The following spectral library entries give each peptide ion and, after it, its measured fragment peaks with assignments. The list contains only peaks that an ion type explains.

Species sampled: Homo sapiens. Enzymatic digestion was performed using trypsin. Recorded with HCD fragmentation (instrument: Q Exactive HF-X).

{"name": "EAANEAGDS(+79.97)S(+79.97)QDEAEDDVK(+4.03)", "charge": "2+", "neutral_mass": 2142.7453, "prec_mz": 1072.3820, "peaks": [[201.088, 32, "b_2"], [244.094, 66, "int AGD"], [250.207, 82, "y_2"], [272.129, 22, "b_3"], [315.132, 58, "int ANE"], [365.238, 26, "y_3"], [368.159, 44, "b_4-H2O"], [369.140, 49, "b_4-NH3"], [386.169, 38, "b_4"], [480.263, 84, "y_4"], [497.198, 95, "b_5-H2O"], [498.190, 35, "b_5-NH3"], [515.211, 52, "b_5"], [609.302, 60, "y_5"], [680.342, 100, "y_6"], [685.230, 21, "y_11-NH3++"], [809.385, 69, "y_7"], [924.419, 42, "y_8"], [1460.537, 55, "y_13-H3PO4"], [1531.582, 56, "y_14-H3PO4"], [1558.526, 47, "y_13"], [1629.579, 23, "y_14"]]}
Chance of being right: 0.99

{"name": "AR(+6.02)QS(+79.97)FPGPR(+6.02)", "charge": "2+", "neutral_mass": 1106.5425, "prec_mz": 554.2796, "peaks": [[217.139, 4, "b_2-NH3"], [234.166, 3, "b_2"], [261.166, 3, "y_2-NH3"], [278.192, 3, "y_2"], [362.224, 2, "b_3"], [415.240, 3, "y_4-NH3"], [431.247, 6, "b_4-H3PO4"], [432.269, 7, "y_4"], [505.291, 100, "p-H3PO4++"], [545.278, 1, "p-H2O++"], [578.317, 6, "b_5-H3PO4"], [579.335, 7, "y_5"], [648.354, 3, "y_6-H3PO4"], [732.391, 3, "b_7-H3PO4"], [776.416, 6, "y_7-H3PO4"]]}
Chance of being right: 0.99

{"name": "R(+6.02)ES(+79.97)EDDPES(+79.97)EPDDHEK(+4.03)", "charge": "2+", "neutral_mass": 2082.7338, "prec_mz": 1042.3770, "peaks": [[267.108, 5, "int HE"], [280.181, 4, "y_2"], [292.172, 15, "b_2"], [361.193, 10, "b_3-H3PO4"], [417.240, 20, "y_3"], [490.238, 7, "b_4-H3PO4"], [514.255, 4, "y_4-H2O"], [532.268, 14, "y_4"], [594.214, 3, "int PDDHE"], [605.263, 13, "b_5-H3PO4"], [703.244, 19, "b_5"], [720.290, 65, "b_6-H3PO4"], [726.339, 9, "y_6-H2O"], [744.347, 28, "y_6"], [818.268, 69, "b_6"], [918.315, 7, "b_15-H3PO4++"], [942.413, 9, "y_8-H3PO4"], [946.385, 4, "b_8-H3PO4"], [993.388, 100, "p-H3PO4++"], [1033.381, 4, "p-H2O++"], [1040.395, 3, "y_8"], [1044.362, 6, "b_8"], [1113.385, 5, "b_9-H3PO4"], [1168.509, 69, "y_10-H3PO4"], [1242.426, 14, "b_10-H3PO4"], [1248.478, 6, "y_10-H2O"], [1266.486, 19, "y_10"], [1283.533, 9, "y_11-H3PO4"], [1381.516, 4, "y_11"], [1454.522, 6, "b_12-H3PO4"], [1527.596, 3, "y_13-H3PO4"], [1569.535, 8, "b_13-H3PO4"]]}
Chance of being right: 0.99